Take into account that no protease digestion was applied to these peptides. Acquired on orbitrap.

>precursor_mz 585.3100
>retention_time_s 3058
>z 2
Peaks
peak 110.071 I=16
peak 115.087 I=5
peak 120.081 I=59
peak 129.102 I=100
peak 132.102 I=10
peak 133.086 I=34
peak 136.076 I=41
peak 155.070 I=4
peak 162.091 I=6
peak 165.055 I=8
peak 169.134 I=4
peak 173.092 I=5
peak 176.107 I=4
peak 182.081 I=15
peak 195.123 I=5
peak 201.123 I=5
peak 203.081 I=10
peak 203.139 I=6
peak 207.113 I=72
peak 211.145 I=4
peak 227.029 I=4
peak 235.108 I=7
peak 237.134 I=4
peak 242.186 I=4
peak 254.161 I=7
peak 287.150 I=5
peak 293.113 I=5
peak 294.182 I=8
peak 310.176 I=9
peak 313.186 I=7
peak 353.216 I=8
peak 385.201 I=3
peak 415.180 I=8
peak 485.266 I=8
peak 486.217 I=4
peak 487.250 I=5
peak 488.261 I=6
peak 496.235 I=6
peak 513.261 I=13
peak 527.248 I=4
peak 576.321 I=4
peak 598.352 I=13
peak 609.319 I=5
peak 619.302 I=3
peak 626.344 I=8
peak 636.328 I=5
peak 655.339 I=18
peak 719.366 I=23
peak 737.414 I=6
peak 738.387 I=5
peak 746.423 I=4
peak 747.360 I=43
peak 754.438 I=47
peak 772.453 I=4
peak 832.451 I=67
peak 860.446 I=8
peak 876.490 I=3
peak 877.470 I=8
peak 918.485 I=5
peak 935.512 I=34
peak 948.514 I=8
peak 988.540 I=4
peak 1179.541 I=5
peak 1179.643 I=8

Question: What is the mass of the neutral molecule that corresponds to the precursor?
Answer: 1168.605 Da, calculated as (m/z − 1.00728) × 2.

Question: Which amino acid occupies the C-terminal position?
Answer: That is tyrosine (Y).

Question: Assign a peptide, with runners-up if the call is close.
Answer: SFPRMQLKY
ID confidence: almost certain

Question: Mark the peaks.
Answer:
ion	m/z
a2	207.113
a7	832.451
immonium F	120.081
int. PRMQLK	754.438
b6	747.360
immonium Y	136.076
y7	935.512
a6	719.366
y1	182.081
int. PRMQ	513.261
y2	310.176
int. PRMQL	626.344
b7	860.446
b2	235.108
b4	488.261
y7-NH3	918.485
b8	988.540
int. PRM	385.201
b5	619.302

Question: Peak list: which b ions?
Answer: b2, b4, b5, b6, b7 and b8.